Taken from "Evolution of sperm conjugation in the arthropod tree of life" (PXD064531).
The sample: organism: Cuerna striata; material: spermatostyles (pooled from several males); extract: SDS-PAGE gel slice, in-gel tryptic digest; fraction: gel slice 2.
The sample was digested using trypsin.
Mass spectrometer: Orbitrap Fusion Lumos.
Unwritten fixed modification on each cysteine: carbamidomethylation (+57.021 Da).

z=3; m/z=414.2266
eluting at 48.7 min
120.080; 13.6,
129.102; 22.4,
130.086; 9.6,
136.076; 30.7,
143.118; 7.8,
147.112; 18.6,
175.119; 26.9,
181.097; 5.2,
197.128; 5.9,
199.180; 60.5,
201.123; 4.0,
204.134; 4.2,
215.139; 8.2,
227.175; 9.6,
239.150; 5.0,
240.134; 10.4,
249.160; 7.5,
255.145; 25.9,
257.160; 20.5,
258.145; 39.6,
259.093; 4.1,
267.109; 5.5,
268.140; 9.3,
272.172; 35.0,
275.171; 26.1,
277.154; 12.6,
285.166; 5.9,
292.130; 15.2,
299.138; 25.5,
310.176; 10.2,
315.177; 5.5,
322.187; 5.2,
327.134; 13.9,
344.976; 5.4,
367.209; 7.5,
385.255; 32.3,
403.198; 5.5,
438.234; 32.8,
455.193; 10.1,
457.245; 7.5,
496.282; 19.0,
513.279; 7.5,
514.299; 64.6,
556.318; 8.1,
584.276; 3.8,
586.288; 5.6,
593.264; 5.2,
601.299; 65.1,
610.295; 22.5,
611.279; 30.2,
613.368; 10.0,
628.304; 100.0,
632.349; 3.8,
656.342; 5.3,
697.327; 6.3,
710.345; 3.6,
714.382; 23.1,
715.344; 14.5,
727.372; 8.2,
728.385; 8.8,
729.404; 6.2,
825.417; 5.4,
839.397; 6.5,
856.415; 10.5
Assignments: y1 at 175.119 | y2 at 272.172 | y3 at 385.255 | y4 at 514.299 | y5 at 613.368 | b2 at 285.166 | b4 at 513.279 | b5 at 628.304 | b6 at 727.372 | b7 at 856.415 | y2-NH3 at 255.145 | y4-H2O at 496.282 | b2-NH3 at 268.140 | b3-NH3 at 367.209 | b5-H2O at 610.295 | b5-NH3 at 611.279 | b6-NH3 at 710.345
What it could be:
1. QRVEDVELPR - 0.99
Mods: none
Calculated mass: 1239.6571 Da
Explained intensity: 40%
Precursor neutral mass: 1239.658 Da
Order not fixed by the main ion series: Q1-R2, V3-E4